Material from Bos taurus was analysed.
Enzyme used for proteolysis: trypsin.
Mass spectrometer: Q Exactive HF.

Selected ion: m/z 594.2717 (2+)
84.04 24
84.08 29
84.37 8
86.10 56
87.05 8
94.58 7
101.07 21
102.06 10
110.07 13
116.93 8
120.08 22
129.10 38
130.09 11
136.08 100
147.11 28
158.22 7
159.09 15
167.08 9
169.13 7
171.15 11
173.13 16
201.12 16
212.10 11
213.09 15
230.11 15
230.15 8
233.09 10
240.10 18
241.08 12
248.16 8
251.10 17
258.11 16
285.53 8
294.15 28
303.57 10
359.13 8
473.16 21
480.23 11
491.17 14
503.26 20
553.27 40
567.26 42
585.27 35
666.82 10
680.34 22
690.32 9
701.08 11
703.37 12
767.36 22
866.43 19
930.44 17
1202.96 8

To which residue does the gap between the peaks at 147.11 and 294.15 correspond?
With a residue mass of 147.04, methionine (M) with oxidation matches the gap of 147.04.

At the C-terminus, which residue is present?
Residue: lysine (K).

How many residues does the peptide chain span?
Length: 9 residues.

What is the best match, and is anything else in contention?
  QEYSLSWM(ox)K (firm, 99%)

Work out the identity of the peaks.
84.04: imm. E-H2O, 84.08: imm. K-NH3, 86.10: imm. L/I, 101.07: a1, 102.06: imm. E, 129.10: y1-H2O, 130.09: y1-NH3, 136.08: imm. Y, 147.11: y1, 159.09: imm. W, 173.13: int SL-CO, 201.12: int SL, 230.11: a2, 230.15: y2-CH4SO, 233.09: int YS-H2O, 240.10: b2-H2O, 241.08: b2-NH3, 251.10: int YS, 258.11: b2, 294.15: y2, 480.23: y3, 491.17: b4-NH3, 503.26: y4-CH4SO, 567.26: y4, 585.27: precursor-H2O++, 680.34: y5, 690.32: b6-H2O, 767.36: y6, 930.44: y7

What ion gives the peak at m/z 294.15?
That peak, m/z 294.15, is y2: the last 2 residues (MK), charge 1+.